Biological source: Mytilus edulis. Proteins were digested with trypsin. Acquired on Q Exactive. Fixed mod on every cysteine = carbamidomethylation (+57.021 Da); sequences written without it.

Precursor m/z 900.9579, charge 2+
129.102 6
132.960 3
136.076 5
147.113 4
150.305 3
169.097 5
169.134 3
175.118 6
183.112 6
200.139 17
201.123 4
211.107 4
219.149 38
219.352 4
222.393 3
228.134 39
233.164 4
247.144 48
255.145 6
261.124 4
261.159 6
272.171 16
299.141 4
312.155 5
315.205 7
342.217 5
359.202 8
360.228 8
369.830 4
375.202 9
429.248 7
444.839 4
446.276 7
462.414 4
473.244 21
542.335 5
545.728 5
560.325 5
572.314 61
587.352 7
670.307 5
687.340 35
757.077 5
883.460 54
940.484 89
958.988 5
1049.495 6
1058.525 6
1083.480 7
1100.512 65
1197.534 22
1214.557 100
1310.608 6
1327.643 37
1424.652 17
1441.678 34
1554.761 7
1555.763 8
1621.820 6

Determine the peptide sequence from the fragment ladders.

Precursor (2+) at m/z 900.9579: neutral mass 1799.901 Da.

Beginning at water plus a proton (19.018), read the y ions from the C-terminus:
y1 175.118: +156.100 = R
y2 272.171: +97.053 = P
y3 359.202: +87.031 = S
y4 473.244: +114.042 = N
y5 572.314: +99.070 = V
y6 687.340: +115.026 = D
y8 883.460: +196.120 = a gap that could be P + V
y9 940.484: +57.024 = G
y10 1100.512: +160.028 = C(+57.02)
y11 1214.557: +114.045 = N
y12 1327.643: +113.086 = L/I
y13 1441.678: +114.035 = N
y14 1554.761: +113.083 = L/I
Delta (MH+ - last y): 246.15 = a gap that could be F + V

For the b series, read from the N-terminus and start from a proton (1.007):
b2 247.144: +246.137 = a gap that could be F + V
b3 360.228: +113.084 = L/I
b5 587.352: +227.124 = a gap that could be A + R, or L/I + N, or Q + V

Together the steps give [246.137]LNLNCG[196.120]DVNSPR, with each open stretch written as its mass. Any L could be I.

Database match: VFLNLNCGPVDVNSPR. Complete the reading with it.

- VF: calculated 246.137, observed 246.137
- PV: calculated 196.121, observed 196.120
The whole peptide comes to 1799.899 Da, against 1799.901 measured.

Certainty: near certain
Identified fragments: 175.118 (y1), 200.139 (internal-LN-CO), 219.149 (a2), 228.134 (internal-LN), 233.164 (internal-FL-CO), 247.144 (b2), 255.145 (y2-NH3), 261.159 (internal-FL), 272.171 (y2), 312.155 (internal-PVD), 342.217 (b3-H2O), 359.202 (y3), 360.228 (b3), 375.202 (internal-FLN), 473.244 (y4), 572.314 (y5), 587.352 (b5), 670.307 (y6-NH3), 687.340 (y6), 883.460 (y8), 940.484 (y9), 1083.480 (y10-NH3), 1100.512 (y10), 1197.534 (y11-NH3), 1214.557 (y11), 1310.608 (y12-NH3), 1327.643 (y12), 1424.652 (y13-NH3), 1441.678 (y13), 1554.761 (y14), 1555.763 (y14 isotope)